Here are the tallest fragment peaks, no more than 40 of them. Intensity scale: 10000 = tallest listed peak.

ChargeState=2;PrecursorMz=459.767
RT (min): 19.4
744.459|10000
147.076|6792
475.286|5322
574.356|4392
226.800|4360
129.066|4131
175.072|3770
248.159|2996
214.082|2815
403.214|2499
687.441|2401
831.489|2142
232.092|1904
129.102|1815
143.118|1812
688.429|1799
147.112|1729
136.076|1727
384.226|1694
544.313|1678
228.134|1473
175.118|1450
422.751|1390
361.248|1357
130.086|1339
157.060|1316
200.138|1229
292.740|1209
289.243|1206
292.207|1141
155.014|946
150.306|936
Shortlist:
* SSGLVNITK	confident
Calculated mass: 917.5182 Da
Cleavages seen: 8 of 8
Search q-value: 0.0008
Order not fixed by the main ion series: none
Fragment annotation:
| m/z | ion |
|---|---|
| 147.11 | y1 |
| 248.16 | y2 |
| 361.25 | y3 |
| 475.29 | y4 |
| 574.36 | y5 |
| 687.44 | y6 |
| 744.46 | y7 |
| 831.49 | y8 |
| 175.07 | b2 |
| 232.09 | b3 |
| 129.10 | y1-H2O |
| 130.09 | y1-NH3 |
| 157.06 | b2-H2O |
| 214.08 | b3-H2O |
| 147.08 | a2 |
| 200.14 | NI-CO internal |
| 228.13 | NI internal |
| 384.23 | GLVN internal |

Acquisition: Proteins were subjected to digestion with trypsin. The spectra were recorded on Orbitrap Exploris 240.